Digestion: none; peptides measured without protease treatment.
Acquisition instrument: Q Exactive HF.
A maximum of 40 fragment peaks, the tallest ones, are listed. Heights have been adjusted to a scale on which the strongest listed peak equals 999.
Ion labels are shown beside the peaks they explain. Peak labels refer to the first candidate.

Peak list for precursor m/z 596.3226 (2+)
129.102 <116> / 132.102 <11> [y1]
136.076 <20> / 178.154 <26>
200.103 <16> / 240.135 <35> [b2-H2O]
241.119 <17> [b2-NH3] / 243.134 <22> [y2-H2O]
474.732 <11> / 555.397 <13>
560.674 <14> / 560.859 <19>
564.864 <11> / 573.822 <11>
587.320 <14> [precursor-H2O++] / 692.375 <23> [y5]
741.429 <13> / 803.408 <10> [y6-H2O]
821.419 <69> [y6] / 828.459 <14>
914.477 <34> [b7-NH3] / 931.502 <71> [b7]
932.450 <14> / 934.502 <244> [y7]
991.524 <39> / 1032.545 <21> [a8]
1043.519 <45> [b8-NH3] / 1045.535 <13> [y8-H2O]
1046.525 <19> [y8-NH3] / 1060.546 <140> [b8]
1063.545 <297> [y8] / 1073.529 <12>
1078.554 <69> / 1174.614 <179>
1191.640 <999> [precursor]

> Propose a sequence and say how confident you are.
* KEIERFQEI (confidence 99%)

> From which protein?
Kinesin-like protein KIF18A (KIF18A, Q8NI77), residues 417 to 425.

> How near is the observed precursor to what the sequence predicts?
Using the theoretical m/z of 596.3220, one obtains an error of +0.9 ppm.

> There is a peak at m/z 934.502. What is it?
The peak at m/z 934.502 belongs to y7, i.e. the last 7 residues (IERFQEI), charge 1+.

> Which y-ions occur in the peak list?
y1, y5, y6, y7 and y8.